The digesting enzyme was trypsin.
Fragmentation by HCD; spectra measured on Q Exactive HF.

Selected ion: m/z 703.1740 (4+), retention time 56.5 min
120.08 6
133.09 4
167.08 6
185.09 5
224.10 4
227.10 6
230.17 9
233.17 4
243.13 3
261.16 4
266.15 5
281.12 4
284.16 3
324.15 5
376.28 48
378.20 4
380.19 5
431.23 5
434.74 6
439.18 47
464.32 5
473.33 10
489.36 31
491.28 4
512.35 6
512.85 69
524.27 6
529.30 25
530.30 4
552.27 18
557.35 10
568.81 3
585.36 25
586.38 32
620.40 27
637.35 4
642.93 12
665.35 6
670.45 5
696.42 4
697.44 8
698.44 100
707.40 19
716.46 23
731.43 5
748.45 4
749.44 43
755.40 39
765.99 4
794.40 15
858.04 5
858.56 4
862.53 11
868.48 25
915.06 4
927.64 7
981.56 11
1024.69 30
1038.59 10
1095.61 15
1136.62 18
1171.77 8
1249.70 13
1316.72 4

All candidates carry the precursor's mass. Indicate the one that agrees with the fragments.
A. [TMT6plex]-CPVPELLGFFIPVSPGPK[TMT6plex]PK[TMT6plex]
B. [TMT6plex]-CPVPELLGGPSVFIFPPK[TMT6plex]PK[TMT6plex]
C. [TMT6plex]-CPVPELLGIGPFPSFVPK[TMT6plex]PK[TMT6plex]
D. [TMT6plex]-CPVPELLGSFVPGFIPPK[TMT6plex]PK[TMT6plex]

(B)
Match counts for b and y ions: 10 for A, 19 for B, 10 for C and 13 for D.

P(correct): 99%
Assigned peaks: 120.08 imm(F) | 167.08 int(PS-H2O) | 185.09 int(PS) | 227.10 int(PE) | 230.17 cleaved tag | 233.17 int(FI-CO) | 243.13 int(EL) | 261.16 int(FI) | 266.15 int(PSV-H2O) | 284.16 int(PSV) | 376.28 y_1+ | 431.23 int(PSVF) | 464.32 y_4++ | 473.33 y_2+ | 512.85 y_5++ | 529.30 b_3+ | 586.38 y_6++ | 642.93 y_7++ | 716.46 y_8++ | 755.40 b_5+ | 765.99 y_9++ | 858.04 y_11++ | 868.48 b_6+ | 915.06 y_13++ | 927.64 y_4+ | 981.56 b_7+ | 1024.69 y_5+ | 1038.59 b_8+ | 1095.61 b_9+ | 1171.77 y_6+